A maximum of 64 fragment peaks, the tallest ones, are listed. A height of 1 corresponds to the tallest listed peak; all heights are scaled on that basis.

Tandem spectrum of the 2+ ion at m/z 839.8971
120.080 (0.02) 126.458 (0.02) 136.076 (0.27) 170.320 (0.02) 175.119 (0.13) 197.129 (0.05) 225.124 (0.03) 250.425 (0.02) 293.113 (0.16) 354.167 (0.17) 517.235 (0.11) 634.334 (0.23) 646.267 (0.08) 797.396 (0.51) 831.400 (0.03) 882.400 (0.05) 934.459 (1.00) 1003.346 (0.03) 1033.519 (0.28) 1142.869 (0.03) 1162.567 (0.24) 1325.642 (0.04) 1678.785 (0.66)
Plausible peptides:
#1 [Glu->pyro-Glu]-ELEYEVHYTNMIR (prob. 0.75)
#2 another sequence or form (prob. 0.25)
Measured neutral mass: 1677.780 Da
Interpreted peaks: y7 at 934.459, parent at 1678.785, y6 at 797.396, y8 at 1033.519, immonium Y at 136.076, y9 at 1162.567, y5 at 634.334, b3 at 354.167, EY internal at 293.113, y1 at 175.119, b4 at 517.235, b5 at 646.267, b7 at 882.400, a2 at 197.129, y10 at 1325.642, b2 at 225.124

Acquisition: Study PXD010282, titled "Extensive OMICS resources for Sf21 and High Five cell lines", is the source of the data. The study covers Spodoptera frugiperda and Trichoplusia ni. Experimental condition: strain: High Five; material: cells; extract: tryptic peptides, high pH reversed-phase prefractionated; method: MaxQuant Andromeda peak list, HCD FTMS. Digestion protease: trypsin. Fragment m/z values are singly charged equivalents where a charge could be assigned, and as recorded otherwise.